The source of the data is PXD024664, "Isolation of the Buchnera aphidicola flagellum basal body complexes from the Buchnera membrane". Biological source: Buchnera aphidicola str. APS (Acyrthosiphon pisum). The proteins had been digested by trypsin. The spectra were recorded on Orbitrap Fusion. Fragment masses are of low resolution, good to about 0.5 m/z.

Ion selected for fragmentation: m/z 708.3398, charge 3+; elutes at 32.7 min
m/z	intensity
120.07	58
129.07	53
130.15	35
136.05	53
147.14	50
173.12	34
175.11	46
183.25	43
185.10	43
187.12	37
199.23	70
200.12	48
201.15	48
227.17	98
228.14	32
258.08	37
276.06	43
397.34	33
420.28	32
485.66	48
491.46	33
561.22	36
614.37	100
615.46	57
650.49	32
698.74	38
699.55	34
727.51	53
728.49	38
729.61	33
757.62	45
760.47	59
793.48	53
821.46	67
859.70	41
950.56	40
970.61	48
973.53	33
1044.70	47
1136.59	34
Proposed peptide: SRDSDFLEGEQVEFSHIK
Reliability: 0.99
Other possibilities: nothing close
Mods: none
Calculated mass: 2121.9967 Da
Backbone bonds with an ion: 7 of 17
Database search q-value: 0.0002
Protein: DNA-directed RNA polymerase subunit beta' (rpoC, P57145)
Location: 1269-1286
Measured neutral mass: 2121.998 Da
Stretches of unproven order: S1-D5, F6-L7, G9-E10, Q11-V12, E13-S15, H16-I17
Fragment matches: y1+ (147.14) | y3+ (397.34) | y3++ (199.23) | y6+ (760.47) | b5+ (561.22) | b7+ (821.46) | b8+ (950.56) | b10+ (1136.59) | immonium F (120.07)